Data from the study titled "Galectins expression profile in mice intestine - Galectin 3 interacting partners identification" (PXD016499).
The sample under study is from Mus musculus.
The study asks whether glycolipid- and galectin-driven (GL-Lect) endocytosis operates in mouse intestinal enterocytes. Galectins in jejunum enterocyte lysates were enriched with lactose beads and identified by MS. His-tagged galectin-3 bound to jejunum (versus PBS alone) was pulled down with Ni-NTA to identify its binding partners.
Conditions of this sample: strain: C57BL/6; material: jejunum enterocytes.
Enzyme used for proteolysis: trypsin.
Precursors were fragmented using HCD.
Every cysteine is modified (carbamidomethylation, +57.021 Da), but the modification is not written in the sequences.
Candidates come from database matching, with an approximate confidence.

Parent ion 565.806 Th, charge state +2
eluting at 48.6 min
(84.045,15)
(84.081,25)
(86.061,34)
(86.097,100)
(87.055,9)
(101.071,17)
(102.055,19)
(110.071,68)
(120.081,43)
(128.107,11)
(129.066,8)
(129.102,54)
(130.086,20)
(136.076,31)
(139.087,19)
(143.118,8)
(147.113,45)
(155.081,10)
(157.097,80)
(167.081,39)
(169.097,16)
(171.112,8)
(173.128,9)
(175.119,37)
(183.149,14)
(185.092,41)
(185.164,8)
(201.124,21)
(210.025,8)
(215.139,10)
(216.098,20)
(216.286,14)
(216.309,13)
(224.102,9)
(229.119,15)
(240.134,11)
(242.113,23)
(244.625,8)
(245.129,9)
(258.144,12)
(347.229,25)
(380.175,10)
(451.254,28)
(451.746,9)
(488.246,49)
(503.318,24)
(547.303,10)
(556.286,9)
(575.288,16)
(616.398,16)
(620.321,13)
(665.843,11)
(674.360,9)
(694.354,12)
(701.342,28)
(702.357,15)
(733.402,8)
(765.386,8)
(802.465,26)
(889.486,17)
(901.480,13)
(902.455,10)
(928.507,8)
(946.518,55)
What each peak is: y(1) +K at 147.113; y(3) +TV at 347.229; y(5) +GV at 503.318; y(6) +L at 616.398; y(8) +GE at 802.465; y(10) +GS at 946.518; b(2) +[+42.0106]-AA at 185.092; b(3) +G at 242.113; y(1)-H2O at 129.102; y(1)-NH3 at 130.086; y(10)-H2O at 928.507; b(2)-H2O at 167.081; b(3)-H2O at 224.102; a(1) at 86.061; a(2) at 157.097; internal AG-CO at 101.071; internal AG at 129.066; internal LG-CO at 143.118; internal LG at 171.112; internal VT-CO at 173.128; internal VT at 201.124; internal AGS at 216.098; internal GVT-H2O at 240.134; internal GVT at 258.144; imm. E-H2O at 84.045; imm. K-NH3 at 84.081; imm. L/I at 86.097; imm. E at 102.055
Ranking:
#1 [+42.0106]-AAGSGELGVTVK (prob. 0.75)
Precursor neutral mass: 1129.597 Da